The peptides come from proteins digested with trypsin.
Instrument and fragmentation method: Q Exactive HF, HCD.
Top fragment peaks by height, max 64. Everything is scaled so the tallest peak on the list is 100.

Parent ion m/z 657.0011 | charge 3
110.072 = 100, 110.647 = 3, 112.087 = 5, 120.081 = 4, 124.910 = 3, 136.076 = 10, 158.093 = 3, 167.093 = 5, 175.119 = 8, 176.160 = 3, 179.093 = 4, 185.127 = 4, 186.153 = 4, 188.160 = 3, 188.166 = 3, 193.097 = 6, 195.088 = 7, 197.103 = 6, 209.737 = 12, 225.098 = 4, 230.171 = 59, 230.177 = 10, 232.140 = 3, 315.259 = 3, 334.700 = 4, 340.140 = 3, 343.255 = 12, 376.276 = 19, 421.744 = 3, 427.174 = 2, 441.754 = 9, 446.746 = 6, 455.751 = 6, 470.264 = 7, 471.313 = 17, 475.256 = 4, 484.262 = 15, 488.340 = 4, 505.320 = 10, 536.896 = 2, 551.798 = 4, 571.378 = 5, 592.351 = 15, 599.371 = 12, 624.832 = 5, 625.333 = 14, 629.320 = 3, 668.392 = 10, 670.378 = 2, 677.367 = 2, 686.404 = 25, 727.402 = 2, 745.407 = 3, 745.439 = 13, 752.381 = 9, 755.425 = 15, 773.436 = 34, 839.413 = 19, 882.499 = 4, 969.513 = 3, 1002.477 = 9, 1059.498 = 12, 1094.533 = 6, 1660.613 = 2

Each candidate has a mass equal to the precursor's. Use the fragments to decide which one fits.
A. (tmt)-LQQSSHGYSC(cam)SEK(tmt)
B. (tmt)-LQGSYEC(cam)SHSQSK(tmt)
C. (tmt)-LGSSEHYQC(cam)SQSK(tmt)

A, sequence (tmt)-LQQSSHGYSC(cam)SEK(tmt). Count of matched b and y ions: 14 for A, 3 for B and 2 for C.

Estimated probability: 0.99
Interpreted peaks:
ion	m/z
imm. H	110.07
imm. Y	136.08
internal HG-CO	167.09
internal HG	195.09
internal SH-CO	197.10
internal SH	225.10
intact tag	230.17
a1+	315.26
b1+	343.26
y1+	376.28
b6-H2O++	446.75
b6++	455.75
b2+	471.31
b7-H2O++	475.26
b7++	484.26
y2+	505.32
a3+	571.38
y3+	592.35
b3+	599.37
b4-H2O+	668.39
b4+	686.40
a5+	745.44
y4+	752.38
b5-H2O+	755.43
b5+	773.44
y5+	839.41
y6+	1002.48
y7+	1059.50